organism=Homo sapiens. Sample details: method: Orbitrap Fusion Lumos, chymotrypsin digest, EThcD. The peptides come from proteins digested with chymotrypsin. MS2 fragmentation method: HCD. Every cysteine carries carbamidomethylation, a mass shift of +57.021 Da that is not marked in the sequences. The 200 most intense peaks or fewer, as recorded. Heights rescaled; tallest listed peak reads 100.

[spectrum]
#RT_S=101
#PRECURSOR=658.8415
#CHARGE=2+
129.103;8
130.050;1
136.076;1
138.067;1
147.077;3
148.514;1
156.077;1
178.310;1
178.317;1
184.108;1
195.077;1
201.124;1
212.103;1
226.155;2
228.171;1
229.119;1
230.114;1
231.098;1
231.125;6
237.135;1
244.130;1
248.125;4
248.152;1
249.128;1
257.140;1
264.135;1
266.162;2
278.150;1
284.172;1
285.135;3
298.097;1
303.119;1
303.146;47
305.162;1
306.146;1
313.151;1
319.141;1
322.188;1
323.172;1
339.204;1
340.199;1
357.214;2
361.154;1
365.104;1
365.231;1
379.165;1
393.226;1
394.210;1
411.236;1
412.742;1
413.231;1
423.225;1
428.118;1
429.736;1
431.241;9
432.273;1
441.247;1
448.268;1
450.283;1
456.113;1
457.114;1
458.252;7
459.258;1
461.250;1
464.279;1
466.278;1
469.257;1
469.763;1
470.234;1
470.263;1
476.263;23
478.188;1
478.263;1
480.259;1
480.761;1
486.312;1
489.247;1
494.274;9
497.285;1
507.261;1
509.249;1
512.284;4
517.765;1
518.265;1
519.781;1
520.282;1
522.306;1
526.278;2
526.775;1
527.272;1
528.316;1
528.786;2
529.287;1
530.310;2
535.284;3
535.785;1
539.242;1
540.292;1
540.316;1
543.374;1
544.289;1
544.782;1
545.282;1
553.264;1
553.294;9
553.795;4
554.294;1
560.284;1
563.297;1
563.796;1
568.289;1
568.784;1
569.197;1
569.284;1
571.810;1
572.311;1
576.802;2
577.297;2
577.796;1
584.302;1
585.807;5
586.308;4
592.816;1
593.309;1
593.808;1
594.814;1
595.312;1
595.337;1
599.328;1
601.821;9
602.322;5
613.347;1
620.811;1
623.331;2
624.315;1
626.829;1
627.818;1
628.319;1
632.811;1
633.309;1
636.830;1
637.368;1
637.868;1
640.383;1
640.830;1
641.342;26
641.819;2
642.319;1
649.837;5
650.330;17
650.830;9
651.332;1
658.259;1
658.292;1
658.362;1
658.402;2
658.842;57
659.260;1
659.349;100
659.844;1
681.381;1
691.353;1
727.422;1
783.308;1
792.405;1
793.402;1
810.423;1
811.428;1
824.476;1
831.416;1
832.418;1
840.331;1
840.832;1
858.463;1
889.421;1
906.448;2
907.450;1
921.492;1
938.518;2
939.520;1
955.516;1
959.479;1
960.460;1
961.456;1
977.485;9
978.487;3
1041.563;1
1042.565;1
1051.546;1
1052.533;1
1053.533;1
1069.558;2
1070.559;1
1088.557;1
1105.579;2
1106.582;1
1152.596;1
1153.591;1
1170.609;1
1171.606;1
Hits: {"NPKANREKMTQ": "almost certain, 99%"}
PTMs: none | Monoisotopic mass: 1315.6667 Da | Mass error: +1.3 ppm
Marked peaks: prec²⁺ = 658.842; prec-NH3²⁺ = 650.330; prec-NH3²⁺+i = 650.830; y10²⁺ = 601.821; y8 = 977.485; y9²⁺ = 553.294; b10²⁺ = 585.807; prec-H2O²⁺ = 649.837; y10²⁺+i = 602.322; y9²⁺+i = 553.795; y2 = 248.125; b10²⁺+i = 586.308; y8+i = 978.487; b9²⁺ = 535.284; y1 = 147.077; b9-H2O²⁺ = 526.278; y9 = 1105.579; y7 = 906.448; b9 = 1069.558; b10-NH3²⁺ = 577.297; b8 = 938.518; b10-H2O²⁺ = 576.802; b9²⁺+i = 535.785; b9-H2O²⁺+i = 526.775; y10-NH3²⁺ = 593.309; y9+i = 1106.582; a2 = 184.108; y3 = 379.165; b8²⁺ = 469.763; b9+i = 1070.559; b2-NH3 = 195.077; b4 = 411.236; b2 = 212.103; b8+i = 939.520; y7+i = 907.450; b7 = 810.423; b10-NH3²⁺+i = 577.796; y9-NH3²⁺ = 544.782; b3 = 340.199; b3-H2O = 322.188; b3-NH3 = 323.172; y4 = 507.261; b8-NH3 = 921.492; b9-NH3 = 1052.533; y1-NH3 = 130.050; y8-NH3 = 960.460; y9-H2O²⁺ = 544.289; y10-H2O²⁺ = 592.816; y10-NH3²⁺+i = 593.808; y9-NH3²⁺+i = 545.282; y6 = 792.405; b6 = 681.381; y7-NH3 = 889.421; a9 = 1041.563; y6+i = 793.402; b10-H2O = 1152.596; b10 = 1170.609; b10-H2O+i = 1153.591; b9-H2O = 1051.546; y2-H2O = 230.114; b9-H2O²⁺+2i = 527.272; prec-NH3²⁺+2i = 651.332; y8-H2O = 959.479; b9-NH3+i = 1053.533; b4-H2O = 393.226; a9+i = 1042.565; b4-NH3 = 394.210; y8²⁺ = 489.247; b8-NH3²⁺ = 461.250; y2-NH3 = 231.098; b10+i = 1171.606; y9-NH3 = 1088.557; y3-H2O = 361.154; b7+i = 811.428; y9²⁺+2i = 554.294; b8²⁺+i = 470.263; y2+i = 249.128; y8-NH3+i = 961.456